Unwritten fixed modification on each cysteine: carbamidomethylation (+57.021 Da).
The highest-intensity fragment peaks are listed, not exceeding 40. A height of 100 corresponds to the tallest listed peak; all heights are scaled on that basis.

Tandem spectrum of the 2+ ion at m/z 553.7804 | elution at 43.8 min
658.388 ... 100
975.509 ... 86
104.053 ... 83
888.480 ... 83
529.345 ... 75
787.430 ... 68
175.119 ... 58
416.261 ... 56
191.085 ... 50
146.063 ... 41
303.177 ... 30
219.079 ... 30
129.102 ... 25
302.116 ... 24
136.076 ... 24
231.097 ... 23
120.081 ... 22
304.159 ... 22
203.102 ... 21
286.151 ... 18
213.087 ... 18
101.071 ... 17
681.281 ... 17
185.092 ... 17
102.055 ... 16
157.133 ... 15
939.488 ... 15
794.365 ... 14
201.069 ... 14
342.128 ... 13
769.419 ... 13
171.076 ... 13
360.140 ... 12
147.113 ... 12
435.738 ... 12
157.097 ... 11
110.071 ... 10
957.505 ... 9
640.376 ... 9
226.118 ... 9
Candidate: MSTEEIIQR
Confidence: almost certain
Modified residues: none | Precursor mass error: +2.2 ppm | Intensity explained: 78% | Bond coverage: 8 of 8 | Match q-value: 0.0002 | Species: Homo sapiens | Observed mass: 1105.546 Da | Stretches of unproven order: none
Peak labels: 101.071 (imm Q), 102.055 (imm E), 104.053 (imm M), 175.119 (y1), 191.085 (a2), 201.069 (b2-H2O), 203.102 (TE-CO internal), 213.087 (TE-H2O internal), 219.079 (b2), 231.097 (TE internal), 286.151 (y2-NH3), 302.116 (b3-H2O), 303.177 (y2), 342.128 (TEE-H2O internal), 360.140 (TEE internal), 416.261 (y3), 435.738 (y7-H2O(2+)), 529.345 (y4), 640.376 (y5-H2O), 658.388 (y5), 769.419 (y6-H2O), 787.430 (y6), 888.480 (y7), 957.505 (y8-H2O), 975.509 (y8)

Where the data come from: Sample origin: Homo sapiens. Sample details: strain: VCaP; material: prostate cancer cell line. Digestion enzyme: trypsin. Spectra from Q Exactive Plus, fragmentation method HCD.